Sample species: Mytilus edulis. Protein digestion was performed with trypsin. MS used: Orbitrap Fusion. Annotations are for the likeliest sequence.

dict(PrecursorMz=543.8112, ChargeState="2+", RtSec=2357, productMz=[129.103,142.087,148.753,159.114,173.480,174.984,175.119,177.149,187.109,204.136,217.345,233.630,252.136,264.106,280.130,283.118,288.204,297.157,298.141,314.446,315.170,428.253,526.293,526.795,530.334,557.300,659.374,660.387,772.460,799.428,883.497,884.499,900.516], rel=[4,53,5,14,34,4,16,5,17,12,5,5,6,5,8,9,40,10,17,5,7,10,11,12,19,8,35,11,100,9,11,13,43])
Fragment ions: 175.119 y1 +R, 288.204 y2 +I, 530.334 y4 +IE, 659.374 y5 +E, 772.460 y6 +L, 900.516 y7 +Q, 315.170 b2 +K[Carboxymethyl]Q, 428.253 b3 +L, 557.300 b4 +E, 799.428 b6 +IE, 883.497 y7-NH3, 297.157 b2-H2O, 298.141 b2-NH3, 159.114 a1
Match: K[Carboxymethyl]QLEIEIR
Estimated confidence: leaning, 75%
Neutral mass: 1085.608 Da